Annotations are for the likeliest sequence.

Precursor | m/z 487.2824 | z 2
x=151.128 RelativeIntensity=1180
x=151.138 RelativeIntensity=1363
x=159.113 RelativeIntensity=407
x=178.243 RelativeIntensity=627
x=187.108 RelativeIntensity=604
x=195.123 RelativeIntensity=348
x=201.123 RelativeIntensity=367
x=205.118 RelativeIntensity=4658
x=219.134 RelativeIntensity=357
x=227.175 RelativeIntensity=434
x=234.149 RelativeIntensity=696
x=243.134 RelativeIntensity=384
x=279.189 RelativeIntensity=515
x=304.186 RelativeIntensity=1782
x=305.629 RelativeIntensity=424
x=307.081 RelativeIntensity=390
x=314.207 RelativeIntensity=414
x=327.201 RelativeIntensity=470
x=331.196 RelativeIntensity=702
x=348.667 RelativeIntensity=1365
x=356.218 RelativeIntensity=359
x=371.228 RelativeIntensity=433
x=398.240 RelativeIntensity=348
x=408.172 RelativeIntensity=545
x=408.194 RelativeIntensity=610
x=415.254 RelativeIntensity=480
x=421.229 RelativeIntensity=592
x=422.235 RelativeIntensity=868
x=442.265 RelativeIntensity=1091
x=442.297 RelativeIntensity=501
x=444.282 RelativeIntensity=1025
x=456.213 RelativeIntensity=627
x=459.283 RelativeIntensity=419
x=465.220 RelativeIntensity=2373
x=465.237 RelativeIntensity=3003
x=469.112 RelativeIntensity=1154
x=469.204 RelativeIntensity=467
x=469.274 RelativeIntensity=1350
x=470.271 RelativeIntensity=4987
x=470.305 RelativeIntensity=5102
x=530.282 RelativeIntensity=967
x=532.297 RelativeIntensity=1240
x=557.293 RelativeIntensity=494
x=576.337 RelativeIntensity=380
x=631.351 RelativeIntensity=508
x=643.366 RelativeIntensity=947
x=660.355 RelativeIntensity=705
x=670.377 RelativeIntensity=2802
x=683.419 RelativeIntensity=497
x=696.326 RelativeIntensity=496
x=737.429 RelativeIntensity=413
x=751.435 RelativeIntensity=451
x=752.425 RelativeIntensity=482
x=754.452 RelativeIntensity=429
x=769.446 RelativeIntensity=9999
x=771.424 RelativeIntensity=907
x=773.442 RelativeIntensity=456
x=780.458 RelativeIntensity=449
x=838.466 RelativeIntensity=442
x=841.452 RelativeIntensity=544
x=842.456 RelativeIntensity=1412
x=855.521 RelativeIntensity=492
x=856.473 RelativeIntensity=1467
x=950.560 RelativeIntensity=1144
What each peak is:
- 187.11: y2-H2O+
- 201.12: b2+
- 205.12: y2+
- 304.19: y3+
- 314.21: b3+
- 442.27: b4+
- 532.30: y5+
- 557.29: b5+
- 660.36: y6+
- 670.38: b6+
- 751.44: b7-H2O+
- 752.43: b7-NH3+
- 769.45: b7+
- 773.44: y7+
- 838.47: b8-H2O+
- 856.47: b8+
ID: SLLQDLVSV, almost certain
Mods: none; Chemical formula: C43H76N10O15; Explained intensity: 38%; Bond coverage: 7 of 8; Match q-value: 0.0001; Source protein: NFX1-type zinc finger-containing protein 1 (ZNFX1, Q9P2E3); Observed mass: 972.550 Da

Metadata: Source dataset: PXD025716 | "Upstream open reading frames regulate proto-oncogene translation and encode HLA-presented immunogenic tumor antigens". Sample: Homo sapiens. Immunopeptidome study searching for HLA class I ligands derived from upstream open reading frames (uORFs) in malignant and benign tissues to find tumor-associated antigens. This deposit holds only benign CD34-enriched hematopoietic progenitor cells from five donors, each measured in 3 to 5 technical replicate injections. Conditions of this sample: material: CD34-enriched hematopoietic progenitor cells from mobilized blood; clinical group: benign (no hematological malignancy); extract: HLA class I peptides (W6/32 immunoaffinity); method: nano-LC-MS/MS, Orbitrap Fusion Lumos, CID, positive. Protease: none. Ions fragmented via CID.